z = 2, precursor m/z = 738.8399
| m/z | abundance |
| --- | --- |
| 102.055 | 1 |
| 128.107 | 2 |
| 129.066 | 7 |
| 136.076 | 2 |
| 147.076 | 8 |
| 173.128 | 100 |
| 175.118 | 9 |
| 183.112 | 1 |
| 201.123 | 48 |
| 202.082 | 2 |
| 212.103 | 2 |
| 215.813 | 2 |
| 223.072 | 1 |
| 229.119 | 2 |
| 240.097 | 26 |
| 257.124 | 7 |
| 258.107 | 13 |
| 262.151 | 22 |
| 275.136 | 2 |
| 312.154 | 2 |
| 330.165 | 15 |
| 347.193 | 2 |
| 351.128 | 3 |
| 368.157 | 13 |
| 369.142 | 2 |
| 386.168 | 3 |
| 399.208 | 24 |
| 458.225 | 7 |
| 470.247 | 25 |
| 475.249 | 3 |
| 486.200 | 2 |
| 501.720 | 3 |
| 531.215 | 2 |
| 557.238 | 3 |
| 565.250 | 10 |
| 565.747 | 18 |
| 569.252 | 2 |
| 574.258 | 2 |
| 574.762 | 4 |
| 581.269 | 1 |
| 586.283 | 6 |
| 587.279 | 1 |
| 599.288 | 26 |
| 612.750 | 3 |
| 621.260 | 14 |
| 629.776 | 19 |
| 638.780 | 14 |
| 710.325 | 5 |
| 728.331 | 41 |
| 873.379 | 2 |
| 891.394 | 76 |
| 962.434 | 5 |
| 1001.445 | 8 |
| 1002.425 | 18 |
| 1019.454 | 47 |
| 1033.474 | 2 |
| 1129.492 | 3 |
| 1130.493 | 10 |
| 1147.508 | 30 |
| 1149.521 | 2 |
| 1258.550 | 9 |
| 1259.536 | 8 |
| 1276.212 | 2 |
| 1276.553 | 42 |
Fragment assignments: y1 = 175.118, y2 = 262.151, y3 = 399.208, y4 = 470.247, y5 = 599.288, y6 = 728.331, y7 = 891.394, y8 = 1019.454, y9 = 1147.508, y9^2 = 574.258, y10 = 1276.553, y10^2 = 638.780, b2 = 201.123, b3 = 330.165, b4 = 458.225, b5 = 586.283, y6-H2O = 710.325, y7-H2O = 873.379, y8-H2O = 1001.445, y8-NH3 = 1002.425, y8-NH3^2 = 501.720, y9-H2O = 1129.492, y9-NH3 = 1130.493, y9-H2O^2 = 565.250, y9-NH3^2 = 565.747, y10-H2O = 1258.550, y10-NH3 = 1259.536, y10-H2O^2 = 629.776, b2-H2O = 183.112, b3-H2O = 312.154, b5-NH3 = 569.252, a2 = 173.128, VE internal = 229.119, EQ-H2O internal = 240.097, QQ internal = 257.124, EQ internal = 258.107, EQQ-H2O internal = 368.157, EQQ internal = 386.168, imm(E) = 102.055, imm(Y) = 136.076
Matches:
* TVEQQYEEAHSR | 99%
Modified residues: none
Molecular formula: C61H93N19O24
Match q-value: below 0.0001
Source protein: Paramyosin (100114679, A0A7M7H8N9)
Protein positions: 630-641
Species: Nasonia vitripennis

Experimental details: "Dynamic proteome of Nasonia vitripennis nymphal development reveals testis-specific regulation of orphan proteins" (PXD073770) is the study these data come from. Sample origin: Nasonia vitripennis. Protease: trypsin. Mass spectrometer: Q Exactive HF.